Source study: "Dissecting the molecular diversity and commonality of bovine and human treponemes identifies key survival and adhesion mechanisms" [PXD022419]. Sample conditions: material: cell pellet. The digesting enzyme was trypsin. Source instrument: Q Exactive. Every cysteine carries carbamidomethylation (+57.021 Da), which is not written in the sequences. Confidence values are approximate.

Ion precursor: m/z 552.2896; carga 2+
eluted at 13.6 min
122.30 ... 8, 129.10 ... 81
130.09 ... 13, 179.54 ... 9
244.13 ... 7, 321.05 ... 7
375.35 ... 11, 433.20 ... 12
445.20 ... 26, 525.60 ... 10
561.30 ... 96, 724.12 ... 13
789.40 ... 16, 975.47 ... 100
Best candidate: KDALDEREK (0.99)
Mods: none
Chemical formula: C45H78N14O18
Calculated monoisotopic mass: 1102.5619 Da
Error: +2.5 ppm
Share of listed intensity explained: 76%
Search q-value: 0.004
Protein: Ribonuclease Y (rny, A0AA87NRX5)
Neutral mass: 1102.565 Da
Fragment assignments: y1-H2O at 129.10, y1-NH3 at 130.09, b2 at 244.13, y4 at 561.30, y6 at 789.40, y8 at 975.47